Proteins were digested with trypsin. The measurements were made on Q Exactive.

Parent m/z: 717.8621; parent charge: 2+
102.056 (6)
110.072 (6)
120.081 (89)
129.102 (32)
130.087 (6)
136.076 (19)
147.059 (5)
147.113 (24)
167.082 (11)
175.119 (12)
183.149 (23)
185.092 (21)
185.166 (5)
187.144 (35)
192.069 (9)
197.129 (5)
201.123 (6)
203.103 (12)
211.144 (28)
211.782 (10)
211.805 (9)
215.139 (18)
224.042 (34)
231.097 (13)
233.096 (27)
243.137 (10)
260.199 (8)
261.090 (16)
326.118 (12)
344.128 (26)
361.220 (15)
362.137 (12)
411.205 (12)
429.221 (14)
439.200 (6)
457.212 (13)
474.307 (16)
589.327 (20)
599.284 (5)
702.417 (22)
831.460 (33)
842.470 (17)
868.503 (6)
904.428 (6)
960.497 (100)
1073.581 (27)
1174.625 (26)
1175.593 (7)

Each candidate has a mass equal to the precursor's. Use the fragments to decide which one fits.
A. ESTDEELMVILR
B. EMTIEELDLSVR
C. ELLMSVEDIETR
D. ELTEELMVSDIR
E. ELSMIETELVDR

The answer is B.

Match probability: 0.99
Peak identities: 960.50 = y(8); 187.14 = internal TI-CO; 831.46 = y(7); 233.10 = a(2); 1073.58 = y(9); 344.13 = b(3)-H2O; 1174.63 = y(10); 702.42 = y(6); 589.33 = y(5); 215.14 = internal TI; 474.31 = y(4); 261.09 = b(2); 361.22 = y(3); 457.21 = b(4)-H2O; 175.12 = y(1); 362.14 = b(3); 102.06 = a(1); 201.12 = internal LS; 197.13 = internal TI-H2O